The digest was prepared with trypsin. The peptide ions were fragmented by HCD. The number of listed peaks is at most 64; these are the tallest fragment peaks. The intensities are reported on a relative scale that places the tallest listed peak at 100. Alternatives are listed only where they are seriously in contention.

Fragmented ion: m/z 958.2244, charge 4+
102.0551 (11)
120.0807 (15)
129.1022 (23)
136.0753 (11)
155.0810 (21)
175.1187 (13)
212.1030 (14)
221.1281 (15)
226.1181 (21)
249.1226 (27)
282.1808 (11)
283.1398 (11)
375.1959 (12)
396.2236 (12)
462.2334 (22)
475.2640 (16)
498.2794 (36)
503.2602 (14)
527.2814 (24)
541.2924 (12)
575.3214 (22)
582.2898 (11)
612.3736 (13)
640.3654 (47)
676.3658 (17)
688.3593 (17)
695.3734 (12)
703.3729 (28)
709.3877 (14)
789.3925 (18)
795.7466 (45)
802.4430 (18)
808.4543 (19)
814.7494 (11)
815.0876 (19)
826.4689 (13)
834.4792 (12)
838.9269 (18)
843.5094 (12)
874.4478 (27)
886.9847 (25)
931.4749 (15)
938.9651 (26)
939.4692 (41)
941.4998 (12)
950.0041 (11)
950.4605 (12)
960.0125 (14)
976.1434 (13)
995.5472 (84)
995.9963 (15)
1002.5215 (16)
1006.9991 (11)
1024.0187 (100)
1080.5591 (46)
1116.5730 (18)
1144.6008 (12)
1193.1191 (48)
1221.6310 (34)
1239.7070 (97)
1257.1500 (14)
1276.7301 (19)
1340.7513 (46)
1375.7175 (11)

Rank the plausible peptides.
1. VGEAGLLSVDC[Carbamidomethyl]SEAGPGALGLEAVSDSGTKAEVSIQNNK [confident, 99%]

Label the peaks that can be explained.
| m/z | ion |
|---|---|
| 102.0551 | imm E |
| 129.1022 | a2 |
| 155.0810 | int. GP |
| 212.1030 | int. GPG |
| 226.1181 | int. AGP |
| 283.1398 | int. AGPG |
| 375.1959 | y3 |
| 396.2236 | int. PGALG |
| 503.2602 | y4 |
| 527.2814 | b6 |
| 612.3736 | a7 |
| 640.3654 | b7 |
| 688.3593 | y13²⁺ |
| 703.3729 | y6 |
| 709.3877 | b8-H2O |
| 789.3925 | y15²⁺ |
| 795.7466 | y24³⁺ |
| 802.4430 | y7 |
| 808.4543 | b9-H2O |
| 814.7494 | y25³⁺ |
| 815.0876 | y25³⁺ 13C |
| 826.4689 | b9 |
| 838.9269 | y16²⁺ |
| 874.4478 | y17²⁺ |
| 931.4749 | y8 |
| 938.9651 | y18²⁺ |
| 939.4692 | y18²⁺ 13C |
| 941.4998 | b10 |
| 1002.5215 | y9 |
| 1024.0187 | y20²⁺ |
| 1080.5591 | y21²⁺ |
| 1144.6008 | y23²⁺ |
| 1193.1191 | y24²⁺ |
| 1221.6310 | y25²⁺ |
| 1257.1500 | y26²⁺ |
| 1375.7175 | y13 |